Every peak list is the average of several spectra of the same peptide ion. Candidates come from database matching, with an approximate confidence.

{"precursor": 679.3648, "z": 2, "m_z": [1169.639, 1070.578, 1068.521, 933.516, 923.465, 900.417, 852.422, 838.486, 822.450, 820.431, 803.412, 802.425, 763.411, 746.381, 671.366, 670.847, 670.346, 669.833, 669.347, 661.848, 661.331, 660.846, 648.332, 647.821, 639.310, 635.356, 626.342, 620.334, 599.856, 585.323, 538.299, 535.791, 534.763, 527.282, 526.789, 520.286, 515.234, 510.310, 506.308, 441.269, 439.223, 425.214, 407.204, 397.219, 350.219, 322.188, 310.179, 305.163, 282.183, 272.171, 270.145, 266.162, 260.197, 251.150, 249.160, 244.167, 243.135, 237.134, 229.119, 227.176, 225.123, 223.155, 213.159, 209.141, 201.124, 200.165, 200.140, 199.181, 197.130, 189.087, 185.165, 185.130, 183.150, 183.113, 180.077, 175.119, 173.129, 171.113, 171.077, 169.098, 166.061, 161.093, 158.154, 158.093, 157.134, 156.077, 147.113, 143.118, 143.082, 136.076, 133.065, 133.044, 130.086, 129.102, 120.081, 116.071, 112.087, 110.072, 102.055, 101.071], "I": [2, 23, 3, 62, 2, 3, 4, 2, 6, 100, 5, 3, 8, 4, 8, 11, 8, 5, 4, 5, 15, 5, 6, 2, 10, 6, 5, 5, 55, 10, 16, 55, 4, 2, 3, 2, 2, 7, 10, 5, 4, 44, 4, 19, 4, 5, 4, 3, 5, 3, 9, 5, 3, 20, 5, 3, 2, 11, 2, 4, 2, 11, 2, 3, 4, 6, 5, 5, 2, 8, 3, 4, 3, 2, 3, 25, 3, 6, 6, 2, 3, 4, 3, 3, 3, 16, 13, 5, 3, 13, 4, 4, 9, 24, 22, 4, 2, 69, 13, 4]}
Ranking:
1. STVHLGQEAIFR: 99%
Modifications: none
Formula: C60H96N18O18
Monoisotopic mass: 1356.7150 Da
Cleavages seen: 10 of 11
Taxon: Mus musculus
Order taken from the database: S1-T2
Labelled peaks: immonium Q 101.071, immonium E 102.055, immonium H 110.072, immonium R-NH3 112.087, immonium F 120.081, int LG-CO 143.118, int AI-CO 157.134, y1-NH3+ 158.093, a2+ 161.093, b2-H2O+ 171.077, int LG 171.113, int TV-CO 173.129, y1+ 175.119, int TV-H2O 183.113, int AI 185.130, b2+ 189.087, int TV 201.124, int VH-CO 209.141, int HL-CO 223.155, int VH 237.134, int HL 251.150, b3-H2O+ 270.145, y2-NH3+ 305.163, y2+ 322.188, int VHL 350.219, a4+ 397.219, b4-H2O+ 407.204, b4+ 425.214, y4+ 506.308, a5+ 510.310, b5-H2O+ 520.286, y9-H2O++ 526.789, y9-NH3++ 527.282, y9++ 535.791, b5+ 538.299, y10++ 585.323, y5+ 635.356, precursor-NH3++ 670.847, y6-NH3+ 746.381, y6+ 763.411, y7-H2O+ 802.425, y7-NH3+ 803.412, y7+ 820.431, b8+ 852.422, b9+ 923.465, y8+ 933.516, y9+ 1070.578, y10+ 1169.639

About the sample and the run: Sample origin: Mus musculus. The method of fragmentation was HCD.